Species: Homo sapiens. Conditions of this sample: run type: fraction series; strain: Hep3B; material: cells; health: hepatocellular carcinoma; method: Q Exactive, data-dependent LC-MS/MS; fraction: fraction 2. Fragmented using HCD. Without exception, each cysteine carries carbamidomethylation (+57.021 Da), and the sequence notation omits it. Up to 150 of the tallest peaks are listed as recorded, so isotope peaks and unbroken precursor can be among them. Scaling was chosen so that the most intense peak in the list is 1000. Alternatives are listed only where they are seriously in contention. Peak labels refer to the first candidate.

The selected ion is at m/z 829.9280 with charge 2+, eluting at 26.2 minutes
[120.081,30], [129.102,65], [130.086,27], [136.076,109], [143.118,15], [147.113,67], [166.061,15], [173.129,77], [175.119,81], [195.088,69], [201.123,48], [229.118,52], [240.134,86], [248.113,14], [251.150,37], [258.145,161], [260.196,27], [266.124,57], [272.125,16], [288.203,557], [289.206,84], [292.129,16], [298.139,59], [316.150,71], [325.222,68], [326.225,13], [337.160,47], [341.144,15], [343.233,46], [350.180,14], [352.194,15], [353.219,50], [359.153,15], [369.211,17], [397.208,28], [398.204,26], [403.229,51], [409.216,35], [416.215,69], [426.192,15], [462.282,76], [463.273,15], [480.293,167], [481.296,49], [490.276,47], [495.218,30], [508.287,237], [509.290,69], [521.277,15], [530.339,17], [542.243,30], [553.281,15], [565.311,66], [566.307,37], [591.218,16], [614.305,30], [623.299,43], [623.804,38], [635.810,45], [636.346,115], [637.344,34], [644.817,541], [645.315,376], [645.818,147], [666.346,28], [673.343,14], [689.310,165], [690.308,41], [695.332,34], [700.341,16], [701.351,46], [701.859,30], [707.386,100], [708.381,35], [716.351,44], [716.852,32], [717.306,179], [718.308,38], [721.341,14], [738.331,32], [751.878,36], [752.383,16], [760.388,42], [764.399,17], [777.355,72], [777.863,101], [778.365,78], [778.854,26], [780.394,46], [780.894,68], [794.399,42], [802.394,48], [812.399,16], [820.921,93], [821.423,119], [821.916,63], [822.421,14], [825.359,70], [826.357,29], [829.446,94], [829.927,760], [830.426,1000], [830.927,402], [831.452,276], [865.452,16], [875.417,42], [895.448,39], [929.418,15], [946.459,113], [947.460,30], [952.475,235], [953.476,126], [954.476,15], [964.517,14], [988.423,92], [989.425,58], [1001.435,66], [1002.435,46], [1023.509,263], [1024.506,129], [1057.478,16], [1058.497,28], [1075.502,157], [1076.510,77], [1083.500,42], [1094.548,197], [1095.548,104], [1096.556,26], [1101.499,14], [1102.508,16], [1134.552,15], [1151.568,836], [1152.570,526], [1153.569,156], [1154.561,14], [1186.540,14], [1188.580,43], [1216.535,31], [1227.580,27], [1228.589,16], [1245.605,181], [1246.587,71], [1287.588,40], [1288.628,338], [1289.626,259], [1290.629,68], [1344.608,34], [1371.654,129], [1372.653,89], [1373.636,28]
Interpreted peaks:
ion	m/z
y(1)	175.119
y(2)	288.203
y(3)	403.229
y(5)	695.332
y(6)	794.399
y(7)	895.448
y(8)	952.475
y(9)	1023.509
y(10)	1094.548
y(11)	1151.568
y(12)	1288.628
y(12)(2+)	644.817
y(14)(2+)	751.878
y(15)(2+)	780.394
b(3)	258.145
b(5)	508.287
b(6)	565.311
b(7)	636.346
b(8)	707.386
b(9)	764.399
b(10)	865.452
b(11)	964.517
b(14)	1371.654
y(12)-H2O(2+)	635.810
b(3)-H2O	240.134
b(4)-H2O	353.219
b(5)-H2O	490.276
a(2)	129.102
a(5)	480.293
prec-H2O(2+)	820.921
prec(2+)	829.927
int. TV-CO	173.129
int. HG	195.088
int. TV	201.123
int. DL	229.118
int. IH	251.150
int. HGA	266.124
int. HGAA	337.160
int. GTIH	409.216
Imm-Y	136.076
y(2) 13C	289.206
a(5) 13C	481.296
b(5) 13C	509.290
b(7) 13C	637.344
y(12)(2+) 13C	645.315
y(12)(2+) 13C2	645.818
y(14)(2+) 13C	752.383
y(15)(2+) 13C	780.894
prec-H2O(2+) 13C	821.423
prec(2+) 13C	830.426
prec(2+) 13C2	830.927
y(8) 13C	953.476
y(8) 13C2	954.476
y(9) 13C	1024.506
y(10) 13C	1095.548
y(10) 13C2	1096.556
y(11) 13C	1152.570
y(11) 13C2	1153.569
y(12) 13C	1289.626
y(12) 13C2	1290.629
b(14) 13C	1372.653
Potential peptides:
* VGTIHGAAGTVYEDLR (0.99)
Modifications: none; Theoretical neutral mass: 1657.8424 Da; Share of listed intensity explained: 71%; Bonds covered: 14 of 15; Source protein: Ubiquitin-conjugating enzyme E2 C (UBE2C, O00762); Position in protein: 63-78; Species: Homo sapiens; Precursor neutral mass: 1657.841 Da; Order not shown by the fragments: Y12-E13